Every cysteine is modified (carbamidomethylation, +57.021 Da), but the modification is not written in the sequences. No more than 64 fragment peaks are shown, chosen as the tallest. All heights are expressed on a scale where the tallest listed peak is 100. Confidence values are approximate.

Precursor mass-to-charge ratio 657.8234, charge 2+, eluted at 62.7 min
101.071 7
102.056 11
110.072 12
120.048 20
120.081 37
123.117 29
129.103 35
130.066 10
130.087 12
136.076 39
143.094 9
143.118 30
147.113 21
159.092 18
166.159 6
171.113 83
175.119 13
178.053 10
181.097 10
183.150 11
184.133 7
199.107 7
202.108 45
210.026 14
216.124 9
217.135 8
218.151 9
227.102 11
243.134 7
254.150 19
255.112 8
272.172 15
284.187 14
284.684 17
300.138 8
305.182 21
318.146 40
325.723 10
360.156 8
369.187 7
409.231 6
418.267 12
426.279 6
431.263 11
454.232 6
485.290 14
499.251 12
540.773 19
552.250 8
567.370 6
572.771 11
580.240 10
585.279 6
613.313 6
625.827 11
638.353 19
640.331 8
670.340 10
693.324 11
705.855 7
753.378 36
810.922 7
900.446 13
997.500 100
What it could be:
1. GLM[+15.9949]PFN[+0.9840]GYISAK (near certain)
Theoretical neutral mass: 1313.6326 Da | Backbone bonds with an ion: 9 of 11 | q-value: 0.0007 | Taxon: Ectocarpus siliculosus | Order not shown by the fragments: G1-L2, G7-Y8
Interpreted peaks: 997.50: y_9, 171.11: b_2, 318.15: b_3, 136.08: immonium Y, 120.08: immonium F, 753.38: y_7, 129.10: y_1-H2O, 143.12: a_2, 305.18: y_3, 147.11: y_1, 638.35: y_6, 540.77: y_10-CH4SO²⁺, 254.15: b_3-CH4SO, 900.45: y_8, 418.27: y_4, 130.09: y_1-NH3, 499.25: y_9²⁺, 693.32: int(PFN[+0.9840]GYI), 625.83: p-CH4SO²⁺, 572.77: y_10²⁺, 580.24: int(PFN[+0.9840]GY), 218.15: y_2, 360.16: int(PFN[+0.9840]), 300.14: b_3-H2O

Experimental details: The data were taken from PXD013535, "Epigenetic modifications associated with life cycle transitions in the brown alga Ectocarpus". This one is from Ectocarpus siliculosus. Sample details: strain: Ec32; material: histones from isolated nuclei; extract: acid-extracted histones, SDS-PAGE gel band, protease digest. Digestion: trypsin. Peptides were fragmented with HCD and the spectra were recorded on Q Exactive HF-X.